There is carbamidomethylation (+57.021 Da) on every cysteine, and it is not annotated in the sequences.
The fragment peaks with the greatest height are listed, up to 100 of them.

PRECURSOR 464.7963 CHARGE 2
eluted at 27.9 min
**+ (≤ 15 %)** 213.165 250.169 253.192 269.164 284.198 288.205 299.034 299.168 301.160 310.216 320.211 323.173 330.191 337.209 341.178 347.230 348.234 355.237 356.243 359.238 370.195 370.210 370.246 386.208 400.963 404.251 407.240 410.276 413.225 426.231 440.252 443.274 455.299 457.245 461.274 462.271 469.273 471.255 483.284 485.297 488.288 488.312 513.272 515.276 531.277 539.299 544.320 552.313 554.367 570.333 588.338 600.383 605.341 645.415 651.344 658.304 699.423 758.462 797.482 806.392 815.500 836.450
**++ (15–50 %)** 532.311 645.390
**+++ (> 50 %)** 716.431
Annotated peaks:
347.230	y3
404.251	y4
461.274	y5
532.311	y6
645.390	y7
716.431	y8
815.500	y9
284.198	b3
797.482	y9-H2O
355.237	int VALA
Assignment: IVALAGGLSK, 0.99
Elemental formula: C42H77N11O12 | Calculated mass: 927.5753 Da | Precursor error: +2.9 ppm | Intensity explained: 55% | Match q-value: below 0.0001 | Protein match: Erythritol catabolism regulatory protein EryD (eryD, Q2YIQ4) | Location: 274-283 | Species: Brucella abortus

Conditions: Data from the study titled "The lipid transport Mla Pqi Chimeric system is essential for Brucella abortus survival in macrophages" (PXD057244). Organism: Brucella abortus. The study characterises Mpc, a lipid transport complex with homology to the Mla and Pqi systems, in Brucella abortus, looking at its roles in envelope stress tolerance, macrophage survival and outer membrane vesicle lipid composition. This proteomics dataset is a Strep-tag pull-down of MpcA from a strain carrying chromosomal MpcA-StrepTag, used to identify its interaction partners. Experimental condition: material: cell lysate; extract: Strep-tag affinity pull-down of MpcA (MagStrep XT beads). The proteins were cleaved with trypsin. The instrument in this experiment was timsTOF Pro.